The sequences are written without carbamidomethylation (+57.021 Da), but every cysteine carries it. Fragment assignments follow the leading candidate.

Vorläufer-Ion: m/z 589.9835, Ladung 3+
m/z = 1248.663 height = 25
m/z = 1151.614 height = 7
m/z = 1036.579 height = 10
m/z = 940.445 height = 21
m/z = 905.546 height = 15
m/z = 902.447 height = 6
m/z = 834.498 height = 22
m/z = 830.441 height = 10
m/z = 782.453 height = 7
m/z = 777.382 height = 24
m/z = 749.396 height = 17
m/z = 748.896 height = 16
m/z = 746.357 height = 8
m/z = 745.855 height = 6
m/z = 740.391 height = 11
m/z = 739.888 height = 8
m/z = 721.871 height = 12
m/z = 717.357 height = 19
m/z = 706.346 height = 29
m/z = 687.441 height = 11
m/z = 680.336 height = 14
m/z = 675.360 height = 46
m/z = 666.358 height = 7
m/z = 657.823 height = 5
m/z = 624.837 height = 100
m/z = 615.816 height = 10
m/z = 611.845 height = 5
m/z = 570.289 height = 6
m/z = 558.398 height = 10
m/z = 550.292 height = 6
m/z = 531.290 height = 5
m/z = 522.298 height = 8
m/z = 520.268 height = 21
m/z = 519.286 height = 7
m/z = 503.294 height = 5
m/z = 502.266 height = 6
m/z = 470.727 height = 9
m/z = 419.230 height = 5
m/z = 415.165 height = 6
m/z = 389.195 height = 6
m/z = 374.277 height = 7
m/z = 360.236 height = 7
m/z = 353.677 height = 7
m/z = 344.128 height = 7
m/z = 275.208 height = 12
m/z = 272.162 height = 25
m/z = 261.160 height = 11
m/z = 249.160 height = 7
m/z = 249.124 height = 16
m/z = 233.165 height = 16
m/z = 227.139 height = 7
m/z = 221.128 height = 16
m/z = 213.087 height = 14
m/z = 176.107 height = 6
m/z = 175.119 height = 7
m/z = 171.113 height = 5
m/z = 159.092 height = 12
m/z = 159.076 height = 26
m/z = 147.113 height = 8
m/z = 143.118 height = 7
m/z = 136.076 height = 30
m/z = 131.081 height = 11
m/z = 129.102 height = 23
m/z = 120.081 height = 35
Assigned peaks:
624.837: y11++
675.360: y12++
120.081: imm(F)
159.076: b2
272.162: b3
1248.663: y11
129.102: y1-H2O
749.396: y13++ M+1
233.165: int. LF-CO
221.128: int. FT-CO
748.896: y13++
249.124: int. FT
905.546: y8
213.087: int. PD
275.208: y2
131.081: a2
687.441: y6
740.391: y13-H2O++ M+1
261.160: int. LF
1036.579: y9
558.398: y5
739.888: y13-H2O++
147.113: y1
374.277: y3
143.118: int. GL-CO
1151.614: y10
344.128: int. PDM
666.358: y12-H2O++
415.165: int. PDMA
502.266: b5-H2O
419.230: b4
171.113: int. GL
Proposed peptides:
- TGLFTPDMAFEAIVKK 99%
Elemental formula: C82H130N18O23S
Calculated monoisotopic mass: 1766.9277 Da
Intensity explained: 60%
Cleavages seen: 12 of 15
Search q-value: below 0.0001
Order not fixed by the main ion series: T1-G2, A9-F10, A12-I13

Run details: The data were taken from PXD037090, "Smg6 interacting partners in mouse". The material is from Mus musculus. Experimental condition: material: chromatoid body from testis; genotype: control (Smg6 floxed, Ngn3-Cre negative); extract: DDX4 immunoprecipitation (chromatoid body isolation). Protease: trypsin. MS instrument: LTQ Orbitrap Elite | fragmentation: HCD.